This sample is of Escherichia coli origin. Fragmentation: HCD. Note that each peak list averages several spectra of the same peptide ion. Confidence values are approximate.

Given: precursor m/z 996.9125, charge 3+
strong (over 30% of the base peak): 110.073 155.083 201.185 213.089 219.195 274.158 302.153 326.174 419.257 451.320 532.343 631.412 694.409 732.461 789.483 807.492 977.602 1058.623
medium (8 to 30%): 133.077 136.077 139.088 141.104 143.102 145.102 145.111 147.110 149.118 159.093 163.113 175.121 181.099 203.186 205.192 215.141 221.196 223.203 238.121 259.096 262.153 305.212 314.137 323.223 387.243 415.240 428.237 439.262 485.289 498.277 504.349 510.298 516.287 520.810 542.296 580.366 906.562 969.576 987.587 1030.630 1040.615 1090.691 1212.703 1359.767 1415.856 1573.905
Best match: (+304.21)-NIVTGPTAPGFLTPDLLAVLNEK(+304.21)
Certainty: 0.99
Modified residues: an iTRAQ 8-plex tag on the N-terminus and an iTRAQ 8-plex tag on K23
Intensity explained: 63%
Cleavages seen: 17 of 22
Residues whose order the peaks leave open: P6-T7, P9-G10, L12-T13, P14-L16
Fragment assignments: {"155.083": "internal GP", "213.089": "internal PD", "215.141": "internal LT", "302.153": "internal PGF", "305.212": "tag ion", "314.137": "internal TPD", "326.174": "internal PDL", "415.240": "internal PGFL", "419.257": "b1", "439.262": "internal PDLL", "451.320": "y1", "504.349": "a2", "510.298": "internal PDLLA", "516.287": "internal PGFLT", "532.343": "b2", "580.366": "y2", "631.412": "b3", "694.409": "y3", "732.461": "b4", "789.483": "b5", "807.492": "y4", "906.562": "y5", "969.576": "b7-H2O", "977.602": "y6", "987.587": "b7", "1030.630": "a8", "1040.615": "b8-H2O", "1058.623": "b8", "1090.691": "y7", "1212.703": "b10", "1359.767": "b11", "1415.856": "y10", "1573.905": "b13"}